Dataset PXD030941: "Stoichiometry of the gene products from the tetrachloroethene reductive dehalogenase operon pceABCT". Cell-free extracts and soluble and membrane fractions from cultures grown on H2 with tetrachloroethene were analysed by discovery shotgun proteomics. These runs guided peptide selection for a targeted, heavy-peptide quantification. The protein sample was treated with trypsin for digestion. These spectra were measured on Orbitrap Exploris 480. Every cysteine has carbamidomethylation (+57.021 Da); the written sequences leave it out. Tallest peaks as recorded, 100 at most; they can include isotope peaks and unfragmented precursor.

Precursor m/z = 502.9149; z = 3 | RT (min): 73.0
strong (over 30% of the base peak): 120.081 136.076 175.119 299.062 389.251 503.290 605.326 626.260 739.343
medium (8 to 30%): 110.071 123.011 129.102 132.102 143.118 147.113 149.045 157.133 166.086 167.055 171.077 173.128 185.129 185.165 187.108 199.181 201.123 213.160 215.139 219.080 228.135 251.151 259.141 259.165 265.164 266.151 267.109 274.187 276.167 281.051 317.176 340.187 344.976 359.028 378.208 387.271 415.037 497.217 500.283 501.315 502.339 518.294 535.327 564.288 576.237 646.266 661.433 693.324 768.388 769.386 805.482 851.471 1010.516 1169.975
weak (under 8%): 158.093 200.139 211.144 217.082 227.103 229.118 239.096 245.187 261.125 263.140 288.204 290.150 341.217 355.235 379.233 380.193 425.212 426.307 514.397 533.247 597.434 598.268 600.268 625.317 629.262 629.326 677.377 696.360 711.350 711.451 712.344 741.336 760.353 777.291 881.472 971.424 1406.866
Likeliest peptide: DMLHEIYSELTR
ID confidence: 99%
Modified residues: none
Calculated monoisotopic mass: 1505.7184 Da
Error: +2.9 ppm
Bonds covered: 8 of 11
Order taken from the database: D1-H4
Annotation: 136.076 (imm(Y)), 605.326 (y5), 626.260 (b5), 389.251 (y3), 175.119 (y1), 739.343 (b6), 518.294 (y4), 110.071 (imm(H)), 259.141 (y2-17), 768.388 (y6), 1010.516 (y8), 219.080 (a2), 497.217 (b4), 500.283 (y4-18), 276.167 (y2), 158.093 (y1-17), 380.193 (internal LHE), 971.424 (b8-18), 711.350 (a6), 598.268 (a5), 881.472 (y7)